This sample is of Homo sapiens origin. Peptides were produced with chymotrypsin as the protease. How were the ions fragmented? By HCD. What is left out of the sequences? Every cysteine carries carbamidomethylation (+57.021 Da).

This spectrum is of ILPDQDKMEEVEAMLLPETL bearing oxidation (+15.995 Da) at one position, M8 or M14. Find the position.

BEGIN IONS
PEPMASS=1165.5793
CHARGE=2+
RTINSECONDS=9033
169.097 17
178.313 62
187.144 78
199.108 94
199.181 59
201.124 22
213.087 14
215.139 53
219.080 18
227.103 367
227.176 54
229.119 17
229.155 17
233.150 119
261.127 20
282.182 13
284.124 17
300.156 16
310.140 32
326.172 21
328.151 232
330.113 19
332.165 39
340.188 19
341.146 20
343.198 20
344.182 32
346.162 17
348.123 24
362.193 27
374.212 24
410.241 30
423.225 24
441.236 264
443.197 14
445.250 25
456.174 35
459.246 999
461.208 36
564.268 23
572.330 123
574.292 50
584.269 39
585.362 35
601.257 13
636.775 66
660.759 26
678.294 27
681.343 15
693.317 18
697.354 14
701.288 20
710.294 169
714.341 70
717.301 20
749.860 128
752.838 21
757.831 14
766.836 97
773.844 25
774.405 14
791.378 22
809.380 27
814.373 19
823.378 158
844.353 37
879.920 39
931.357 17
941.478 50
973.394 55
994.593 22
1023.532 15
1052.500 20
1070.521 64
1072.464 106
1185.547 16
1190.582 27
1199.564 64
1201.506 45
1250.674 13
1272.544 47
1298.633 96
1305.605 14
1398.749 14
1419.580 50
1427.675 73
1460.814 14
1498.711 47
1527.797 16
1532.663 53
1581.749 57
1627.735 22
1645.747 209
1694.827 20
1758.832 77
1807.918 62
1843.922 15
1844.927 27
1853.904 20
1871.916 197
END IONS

Supporting ion data: b13++ at 749.860, b11 at 1298.633 and b12 at 1427.675. Fit: M14, not M8. M14 is the modified position, so the peptide reads ILPDQDKMEEVEAM(+15.99)LLPETL.

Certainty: high
Explained peaks: 199.11 (internal PE-CO), 199.18 (a2), 201.12 (internal EV-CO), 213.09 (internal PD), 215.14 (y2-H2O), 219.08 (internal AM(+15.99)), 227.10 (internal PE), 227.18 (b2), 229.12 (internal EV), 233.15 (y2), 261.13 (internal M(+15.99)L), 300.16 (internal VEA), 310.14 (internal PET-H2O), 326.17 (internal LPD), 328.15 (internal PET), 330.11 (internal EAM(+15.99)-H2O), 332.17 (internal AM(+15.99)L), 340.19 (internal LPE), 341.15 (internal PDQ), 344.18 (y3-H2O), 348.12 (internal EAM(+15.99)), 362.19 (y3), 374.21 (internal M(+15.99)LL), 441.24 (y4-H2O), 445.25 (internal AM(+15.99)LL), 456.17 (internal PDQD), 459.25 (y4), 461.21 (internal EAM(+15.99)L), 572.33 (y5), 584.27 (internal PDQDK), 714.34 (b12++), 749.86 (b13++), 814.37 (b14-H2O++), 823.38 (b14++), 879.92 (b15++), 941.48 (b8), 1052.50 (y18++), 1070.52 (b9), 1199.56 (b10), 1298.63 (b11), 1427.68 (b12), 1498.71 (b13), 1581.75 (b14-CH4SO), 1627.74 (b14-H2O), 1645.75 (b14), 1694.83 (b15-CH4SO), 1758.83 (b15), 1807.92 (b16-CH4SO), 1843.92 (a16), 1844.93 (a16 13C), 1853.90 (b16-H2O), 1871.92 (b16)